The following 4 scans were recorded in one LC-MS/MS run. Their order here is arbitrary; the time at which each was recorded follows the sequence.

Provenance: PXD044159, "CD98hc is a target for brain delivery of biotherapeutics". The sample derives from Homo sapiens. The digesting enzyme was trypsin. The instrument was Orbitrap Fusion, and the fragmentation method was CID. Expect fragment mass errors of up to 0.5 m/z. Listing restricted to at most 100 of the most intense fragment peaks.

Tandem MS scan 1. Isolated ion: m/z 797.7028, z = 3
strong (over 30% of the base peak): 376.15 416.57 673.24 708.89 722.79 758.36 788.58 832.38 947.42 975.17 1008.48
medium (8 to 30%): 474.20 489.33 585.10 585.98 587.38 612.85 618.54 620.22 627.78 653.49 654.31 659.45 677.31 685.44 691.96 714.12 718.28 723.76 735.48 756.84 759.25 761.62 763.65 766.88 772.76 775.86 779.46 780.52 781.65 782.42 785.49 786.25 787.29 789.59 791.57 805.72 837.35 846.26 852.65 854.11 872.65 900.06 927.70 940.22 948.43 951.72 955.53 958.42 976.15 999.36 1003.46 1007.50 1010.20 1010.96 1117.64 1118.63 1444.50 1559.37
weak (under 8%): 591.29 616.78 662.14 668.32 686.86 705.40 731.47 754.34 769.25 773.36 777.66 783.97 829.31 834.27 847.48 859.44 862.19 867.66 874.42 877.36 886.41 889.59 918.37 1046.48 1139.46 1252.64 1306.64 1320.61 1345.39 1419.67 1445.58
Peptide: QWQC[Carbamidomethyl]DQEPC[Carbamidomethyl]LVDPDMIK[TMT6plex]
How sure: firm
Other candidates: none close
Matched peaks: y(1) at 376.15; y(5)²⁺ at 416.57; y(6)²⁺ at 474.20; y(2) at 489.33; b(4)-H2O at 585.10; b(9)²⁺ at 616.78; y(3) at 620.22; b(10)²⁺ at 673.24; y(10)²⁺ at 708.89; y(4)-NH3 or b(5) at 718.28; b(11)²⁺ at 722.79; y(4) at 735.48; y(11)²⁺ at 773.36; b(12)²⁺ at 780.52; y(5) at 832.38; y(12)²⁺ at 837.35; b(6) at 846.26; b(14)-H2O²⁺ at 877.36; y(6) at 947.42; y(6) isotope at 948.43; b(15)²⁺ at 951.72; y(14)²⁺ or b(7) at 975.17; b(16)-H2O²⁺ at 999.36; b(16)²⁺ at 1008.48; y(7) at 1046.48; b(10) at 1345.39; b(11) at 1444.50; b(11) isotope at 1445.58
Eluted at 125.1 min

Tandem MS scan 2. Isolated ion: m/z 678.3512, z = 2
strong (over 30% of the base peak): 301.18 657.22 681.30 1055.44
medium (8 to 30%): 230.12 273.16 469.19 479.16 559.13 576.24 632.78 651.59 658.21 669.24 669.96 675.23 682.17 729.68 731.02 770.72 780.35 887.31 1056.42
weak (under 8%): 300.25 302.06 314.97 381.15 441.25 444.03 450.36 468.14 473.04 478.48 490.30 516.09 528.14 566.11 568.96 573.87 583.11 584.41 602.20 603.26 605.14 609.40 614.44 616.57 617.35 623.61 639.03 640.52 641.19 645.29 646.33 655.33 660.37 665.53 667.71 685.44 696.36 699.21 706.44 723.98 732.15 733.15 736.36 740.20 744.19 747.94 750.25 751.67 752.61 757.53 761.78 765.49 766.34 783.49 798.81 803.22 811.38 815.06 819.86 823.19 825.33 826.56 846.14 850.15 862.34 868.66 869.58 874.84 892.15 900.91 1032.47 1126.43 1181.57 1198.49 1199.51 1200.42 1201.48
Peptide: [TMT6plex]-APAPDVPGC[Carbamidomethyl]SR
How sure: firm
Other candidates: none close
Matched peaks: a(1) at 273.16; b(1) at 301.18; a(3) at 441.25; b(3) at 469.19; y(4) at 479.16; y(5)-NH3 at 559.13; y(5) at 576.24; y(6)-H2O at 657.22; precursor-H2O²⁺ at 669.24; y(6) at 675.23; b(5) at 681.30; b(5) isotope at 682.17; b(6) at 780.35; y(8) at 887.31; y(10) at 1055.44; y(10) isotope at 1056.42; b(10) at 1181.57
Eluted at 33.7 min

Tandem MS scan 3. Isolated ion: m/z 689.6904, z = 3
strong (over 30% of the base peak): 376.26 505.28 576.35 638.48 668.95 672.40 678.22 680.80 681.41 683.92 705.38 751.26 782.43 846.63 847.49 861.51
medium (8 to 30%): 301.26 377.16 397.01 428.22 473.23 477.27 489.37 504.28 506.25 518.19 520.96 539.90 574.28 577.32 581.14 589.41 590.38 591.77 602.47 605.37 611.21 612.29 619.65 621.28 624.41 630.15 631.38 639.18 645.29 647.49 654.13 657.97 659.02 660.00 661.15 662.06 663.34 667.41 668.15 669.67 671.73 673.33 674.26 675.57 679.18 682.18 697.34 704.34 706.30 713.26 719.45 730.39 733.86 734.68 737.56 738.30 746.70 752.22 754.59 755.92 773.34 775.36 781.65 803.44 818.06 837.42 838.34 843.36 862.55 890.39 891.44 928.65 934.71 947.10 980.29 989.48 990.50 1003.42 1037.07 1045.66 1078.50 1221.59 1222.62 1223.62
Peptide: TPSAAYLWVGTGASEAEK[TMT6plex]
How sure: firm
Other candidates: none close
Matched peaks: y(1) at 376.26; y(1) isotope at 377.16; b(5) at 428.22; y(2) at 505.28; y(2) isotope at 506.25; y(9)²⁺ at 539.90; y(3) at 576.35; y(3) isotope at 577.32; y(10)²⁺ at 589.41; b(13)²⁺ at 638.48; precursor-H2O³⁺ at 683.92; b(7) at 704.34; y(4) at 705.38; y(4) isotope at 706.30; b(17)²⁺ at 846.63; b(8) at 890.39; y(15)²⁺ at 891.44; b(9) at 989.48; b(9) isotope at 990.50; y(9) at 1078.50
Eluted at 110.6 min

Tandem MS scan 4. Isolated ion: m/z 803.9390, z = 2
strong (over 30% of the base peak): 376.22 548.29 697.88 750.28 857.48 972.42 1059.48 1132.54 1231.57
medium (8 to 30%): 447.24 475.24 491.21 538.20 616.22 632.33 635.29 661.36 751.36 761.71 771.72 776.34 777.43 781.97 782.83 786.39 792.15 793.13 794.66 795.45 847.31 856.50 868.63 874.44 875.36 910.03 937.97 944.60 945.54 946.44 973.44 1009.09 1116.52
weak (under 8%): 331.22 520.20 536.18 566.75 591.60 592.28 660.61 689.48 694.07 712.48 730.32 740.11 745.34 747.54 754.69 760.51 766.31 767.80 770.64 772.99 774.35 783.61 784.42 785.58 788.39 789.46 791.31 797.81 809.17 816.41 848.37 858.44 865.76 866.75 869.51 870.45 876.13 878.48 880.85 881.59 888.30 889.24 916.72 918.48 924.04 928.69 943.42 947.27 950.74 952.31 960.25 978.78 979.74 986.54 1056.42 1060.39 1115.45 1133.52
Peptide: LVYVC[Carbamidomethyl]DPVLGDK[TMT6plex]
How sure: firm
Other candidates: none close
Matched peaks: y(1) or b(3) at 376.22; a(4) at 447.24; b(4) at 475.24; y(2) at 491.21; y(3) at 548.29; b(5) at 635.29; y(4) at 661.36; y(10)²⁺ at 697.88; b(6) at 750.28; b(6) isotope at 751.36; y(5) at 760.51; b(7) at 847.31; b(7) isotope at 848.37; y(6) at 857.48; y(6) isotope at 858.44; a(8) at 918.48; b(8) at 946.44; b(8) isotope at 947.27; y(7) at 972.42; y(7) isotope at 973.44; b(9) at 1059.48; b(9) isotope at 1060.39; b(10) at 1116.52; y(8) at 1132.54; y(8) isotope at 1133.52; y(9) at 1231.57
Eluted at 108.1 min